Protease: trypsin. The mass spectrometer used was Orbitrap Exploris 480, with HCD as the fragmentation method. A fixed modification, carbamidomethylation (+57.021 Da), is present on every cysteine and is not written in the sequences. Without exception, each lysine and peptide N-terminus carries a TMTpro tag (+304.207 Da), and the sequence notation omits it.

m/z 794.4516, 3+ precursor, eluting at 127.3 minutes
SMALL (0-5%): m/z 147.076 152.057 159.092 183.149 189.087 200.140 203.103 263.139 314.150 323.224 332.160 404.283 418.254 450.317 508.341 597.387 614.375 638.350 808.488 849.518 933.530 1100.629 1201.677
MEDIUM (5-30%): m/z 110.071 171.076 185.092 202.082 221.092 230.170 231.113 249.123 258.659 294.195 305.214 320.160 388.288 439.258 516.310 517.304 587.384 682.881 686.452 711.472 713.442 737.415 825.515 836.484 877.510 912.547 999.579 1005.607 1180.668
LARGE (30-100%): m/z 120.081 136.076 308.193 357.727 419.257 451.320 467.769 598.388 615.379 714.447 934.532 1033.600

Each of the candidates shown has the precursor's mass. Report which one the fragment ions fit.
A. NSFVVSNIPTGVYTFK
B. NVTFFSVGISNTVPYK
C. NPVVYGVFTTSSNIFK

Best fit: C

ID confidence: 0.99
Peak identities: 714.447 b4, 598.388 y2, 615.379 b3, 934.532 b6, 451.320 y1, 419.257 b1, 136.076 immonium Y, 120.081 immonium F, 1033.600 b7, 877.510 b5, 320.160 internal VYG, 305.214 whole tag, 711.472 y3, 587.384 a3, 185.092 internal TT-H2O, 825.515 y4, 912.547 y5, 221.092 internal YG, 686.452 a4, 231.113 internal FT-H2O, 249.123 internal FT, 999.579 y6, 1180.668 b8, 171.076 internal TS-H2O, 1005.607 a7, 516.310 b2, 202.082 internal SN, 849.518 a5, 263.139 internal VY, 1100.629 y7, 808.488 y4-NH3, 189.087 internal TS, 203.103 internal TT, 1201.677 y8